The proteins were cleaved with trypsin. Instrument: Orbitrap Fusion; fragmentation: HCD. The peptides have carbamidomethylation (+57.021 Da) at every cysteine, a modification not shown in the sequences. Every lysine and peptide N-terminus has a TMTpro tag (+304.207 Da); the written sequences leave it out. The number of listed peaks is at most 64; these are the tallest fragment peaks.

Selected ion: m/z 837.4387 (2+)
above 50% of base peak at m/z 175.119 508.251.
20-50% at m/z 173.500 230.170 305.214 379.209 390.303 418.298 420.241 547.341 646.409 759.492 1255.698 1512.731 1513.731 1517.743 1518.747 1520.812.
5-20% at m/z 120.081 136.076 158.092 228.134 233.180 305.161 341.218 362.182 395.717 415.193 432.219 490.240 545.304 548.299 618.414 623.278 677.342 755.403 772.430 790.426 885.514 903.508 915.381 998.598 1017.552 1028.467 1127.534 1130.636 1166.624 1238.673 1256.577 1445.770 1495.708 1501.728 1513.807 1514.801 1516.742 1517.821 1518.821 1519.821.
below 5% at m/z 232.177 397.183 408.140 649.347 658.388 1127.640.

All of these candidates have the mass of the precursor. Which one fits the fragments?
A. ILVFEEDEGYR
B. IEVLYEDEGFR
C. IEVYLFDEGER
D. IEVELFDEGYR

Result: B, IEVLYEDEGFR. The b and y ion matches total 3 for A, 13 for B, 7 for C and 7 for D.

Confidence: 0.99
What each peak is:
Imm-F 120.081
Imm-Y 136.076
y1-NH3 158.092
y1 175.119
y2-NH3 305.161
whole tag 305.214
y3-NH3 362.182
y3 379.209
a1 390.303
internal-YED 408.140
b1 418.298
y4-H2O 490.240
y4 508.251
b2 547.341
a3 618.414
y5 623.278
b3 646.409
b4 759.492
y7 915.381
y8 1028.467
y9 1127.534
b7 1166.624
y10 1256.577